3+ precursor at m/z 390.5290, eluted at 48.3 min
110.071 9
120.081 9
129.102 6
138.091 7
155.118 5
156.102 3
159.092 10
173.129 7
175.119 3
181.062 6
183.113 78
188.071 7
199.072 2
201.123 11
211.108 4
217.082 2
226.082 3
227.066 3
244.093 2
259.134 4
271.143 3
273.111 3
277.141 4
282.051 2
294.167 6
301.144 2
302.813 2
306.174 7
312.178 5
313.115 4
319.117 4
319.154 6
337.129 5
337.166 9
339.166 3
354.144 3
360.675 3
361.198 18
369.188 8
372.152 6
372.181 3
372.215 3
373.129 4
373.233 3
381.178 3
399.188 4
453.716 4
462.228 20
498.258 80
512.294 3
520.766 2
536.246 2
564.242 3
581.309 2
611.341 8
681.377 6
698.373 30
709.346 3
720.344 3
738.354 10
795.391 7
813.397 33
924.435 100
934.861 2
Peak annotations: 110.071 imm(H), 159.092 imm(W), 201.123 a2, 211.108 b2-H2O, 244.093 int(QD), 294.167 int(HR), 306.174 y4^2, 339.166 b3-H2O, 361.198 y2, 462.228 y7-H2O^2, 498.258 y3, 520.766 y8^2, 611.341 y4, 698.373 y5, 795.391 y6-H2O, 813.397 y6, 924.435 y7-NH3
Candidate: EVQDSIHRW
Match confidence: high
PTMs: none
Formula: C51H76N16O16
Theoretical neutral mass: 1168.5625 Da
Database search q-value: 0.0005
Source protein: Ras and Rab interactor 3 (RIN3, Q8TB24)
Protein's organism: Homo sapiens
Neutral mass: 1168.565 Da
Residues the ladder does not order: V2-Q3, R8-W9

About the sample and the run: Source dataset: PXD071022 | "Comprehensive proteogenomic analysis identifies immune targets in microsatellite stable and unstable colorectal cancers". The material is from Homo sapiens. The sample: material: primary tumor tissue (large intestine); clinical group: colorectal adenocarcinoma; extract: HLA class I peptides (W6/32 immunoprecipitation). The experiment did not involve protease digestion of the sample. Tandem mass spectra were obtained on Orbitrap Ascend.